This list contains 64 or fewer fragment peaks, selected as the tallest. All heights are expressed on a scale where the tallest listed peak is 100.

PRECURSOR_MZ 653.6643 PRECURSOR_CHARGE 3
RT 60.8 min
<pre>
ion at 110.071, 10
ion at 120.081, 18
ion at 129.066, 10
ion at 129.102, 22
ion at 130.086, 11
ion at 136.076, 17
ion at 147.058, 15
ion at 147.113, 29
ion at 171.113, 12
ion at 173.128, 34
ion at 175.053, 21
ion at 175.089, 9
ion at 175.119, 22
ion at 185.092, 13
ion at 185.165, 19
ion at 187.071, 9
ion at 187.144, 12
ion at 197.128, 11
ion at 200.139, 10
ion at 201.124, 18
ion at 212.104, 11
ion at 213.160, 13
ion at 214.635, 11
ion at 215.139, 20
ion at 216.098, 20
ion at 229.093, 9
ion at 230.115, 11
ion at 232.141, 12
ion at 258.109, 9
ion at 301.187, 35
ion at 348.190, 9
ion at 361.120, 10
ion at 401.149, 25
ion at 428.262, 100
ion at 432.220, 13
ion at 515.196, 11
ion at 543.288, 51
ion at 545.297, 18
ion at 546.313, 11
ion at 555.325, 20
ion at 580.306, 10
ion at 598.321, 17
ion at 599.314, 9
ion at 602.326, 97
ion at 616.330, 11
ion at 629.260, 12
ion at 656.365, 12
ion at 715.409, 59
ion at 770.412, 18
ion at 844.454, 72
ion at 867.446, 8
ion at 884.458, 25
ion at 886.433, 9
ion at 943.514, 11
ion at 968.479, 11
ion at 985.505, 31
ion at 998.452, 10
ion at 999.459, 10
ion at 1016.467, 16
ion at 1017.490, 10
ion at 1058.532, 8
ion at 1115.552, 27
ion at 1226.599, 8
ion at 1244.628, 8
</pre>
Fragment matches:
* 175.119 = y1
* 212.104 = b2-H2O
* 230.115 = b2
* 401.149 = internal PMGD
* 432.220 = y3
* 545.297 = y4
* 598.321 = b6-H2O
* 599.314 = b6-NH3
* 602.326 = y5
* 616.330 = b6
* 629.260 = internal PMGDVE
* 715.409 = y6
* 844.454 = y7
* 943.514 = y8
* 998.452 = b10-H2O
* 999.459 = b10-NH3
* 1016.467 = b10
* 1058.532 = y9
* 1115.552 = b11
Suggested sequence: QTLATTPMGDVEIGLQER
ID confidence: 99%
PTMs: none
Mass error: -3.5 ppm
Precursor neutral mass: 1957.971 Da
Order taken from the database: Q1-T2, L3-T6, P7-G9, Q16-E17

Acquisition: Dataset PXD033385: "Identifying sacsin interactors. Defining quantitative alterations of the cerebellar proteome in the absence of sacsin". Species listed for the study: Homo sapiens and Mus musculus. Recorded for this sample: strain: C57BL/6; material: cerebellum; genotype: Sacs knockout; extract: whole tissue lysate (8 M urea); method: Orbitrap Exploris 480. Cleaved with trypsin. Fragmented using HCD.